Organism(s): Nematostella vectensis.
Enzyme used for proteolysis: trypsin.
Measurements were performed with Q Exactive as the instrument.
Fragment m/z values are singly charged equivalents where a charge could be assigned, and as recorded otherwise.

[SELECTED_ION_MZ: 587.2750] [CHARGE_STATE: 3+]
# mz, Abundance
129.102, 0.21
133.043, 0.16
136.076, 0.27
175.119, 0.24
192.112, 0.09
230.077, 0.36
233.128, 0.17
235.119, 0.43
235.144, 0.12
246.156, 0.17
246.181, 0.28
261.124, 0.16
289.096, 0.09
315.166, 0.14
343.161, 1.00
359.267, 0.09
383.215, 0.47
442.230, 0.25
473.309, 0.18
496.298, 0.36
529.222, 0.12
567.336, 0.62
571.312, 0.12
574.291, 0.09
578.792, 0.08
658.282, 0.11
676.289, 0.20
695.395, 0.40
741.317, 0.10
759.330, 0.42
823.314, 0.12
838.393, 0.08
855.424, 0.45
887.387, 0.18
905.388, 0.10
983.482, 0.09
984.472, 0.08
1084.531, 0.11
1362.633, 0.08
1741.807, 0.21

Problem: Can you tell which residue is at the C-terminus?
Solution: Residue: arginine (R).

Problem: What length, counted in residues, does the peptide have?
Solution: Residue count: 14.

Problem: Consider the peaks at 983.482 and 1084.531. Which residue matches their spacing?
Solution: The step is 101.049; threonine (T) has residue mass 101.048 and matches it.

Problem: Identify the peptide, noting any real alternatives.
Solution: HPYMFTQC[+57.0215]QAIHAR (0.99)

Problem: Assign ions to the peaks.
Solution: [(175.119, "y1"), (246.156, "y2"), (383.215, "y3"), (192.112, "y3²⁺"), (496.298, "y4"), (567.336, "y5"), (695.395, "y6"), (855.424, "y7"), (983.482, "y8"), (1084.531, "y9"), (1362.633, "y11"), (235.119, "b2"), (529.222, "b4"), (676.289, "b5"), (905.388, "b7"), (838.393, "y7-NH3"), (658.282, "b5-H2O"), (759.330, "b6-H2O"), (887.387, "b7-H2O"), (233.128, "PY-CO internal"), (261.124, "PY internal"), (289.096, "QC[+57.0215] internal"), (133.043, "imm C(cam)"), (136.076, "imm Y")]

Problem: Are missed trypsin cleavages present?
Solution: No, none.

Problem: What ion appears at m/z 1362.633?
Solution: You are looking at y11 at m/z 1362.633, which corresponds to the last 11 residues (MFTQCQAIHAR), charge 1+.